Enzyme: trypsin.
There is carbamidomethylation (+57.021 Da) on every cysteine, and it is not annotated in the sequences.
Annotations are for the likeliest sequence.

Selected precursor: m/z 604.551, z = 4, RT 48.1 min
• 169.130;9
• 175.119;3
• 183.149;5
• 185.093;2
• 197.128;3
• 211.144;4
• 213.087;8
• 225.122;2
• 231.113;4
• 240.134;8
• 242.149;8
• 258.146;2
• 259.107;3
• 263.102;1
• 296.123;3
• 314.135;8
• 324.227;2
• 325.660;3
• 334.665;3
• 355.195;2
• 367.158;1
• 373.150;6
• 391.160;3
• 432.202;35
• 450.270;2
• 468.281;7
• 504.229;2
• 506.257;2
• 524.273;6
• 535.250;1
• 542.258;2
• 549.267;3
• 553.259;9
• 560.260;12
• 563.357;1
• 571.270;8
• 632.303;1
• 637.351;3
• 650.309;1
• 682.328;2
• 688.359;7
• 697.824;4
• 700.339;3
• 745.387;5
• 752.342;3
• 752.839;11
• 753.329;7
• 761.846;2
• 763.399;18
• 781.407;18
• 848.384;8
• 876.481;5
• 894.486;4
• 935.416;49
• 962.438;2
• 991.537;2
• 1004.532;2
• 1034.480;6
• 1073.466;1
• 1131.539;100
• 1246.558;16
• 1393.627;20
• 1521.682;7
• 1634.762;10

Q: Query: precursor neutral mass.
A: 2414.175 Da = 4 × (m/z − 1.00728).

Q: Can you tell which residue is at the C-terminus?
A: Residue: arginine (R).

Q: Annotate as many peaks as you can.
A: 175.119 y1 +R; 432.202 y3 +PC; 560.260 y4 +Q; 688.359 y5 +K; 848.384 y6 +C; 935.416 y7 +S; 1034.480 y8 +V; 1131.539 y9 +P; 1246.558 y10 +D; 1393.627 y11 +F; 1521.682 y12 +Q; 1634.762 y13 +L; 258.146 b2 +EK; 355.195 b3 +P; 571.270 b5 +DT; 334.665 b6^2+ +P; 781.407 b7 +L; 894.486 b8 +L; 752.342 y12-18^2+; 752.839 y12-17^2+; 240.134 b2-18; 553.259 b5-18; 650.309 b6-18; 325.660 b6-18^2+; 763.399 b7-18; 876.481 b8-18; 1004.532 b9-18; 183.149 internal-PL-28; 185.093 internal-PD-28; 197.128 internal-PV; 211.144 internal-PL; 213.087 internal-PD; 242.149 internal-LQ; 263.102 internal-FD; 296.123 internal-PDT-18; 314.135 internal-PDT; 324.227 internal-PLL; 391.160 internal-QFD; 524.273 internal-PDTPL; 637.351 internal-PDTPLL; 700.339 internal-PVSCKQ

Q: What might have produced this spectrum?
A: EKPDTPLLQFDPVSCKQPCR (99%)

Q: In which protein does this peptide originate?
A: Protein transport protein SEC23 (SMACR_04008, A0A8S8ZPE0), residues 49 to 68.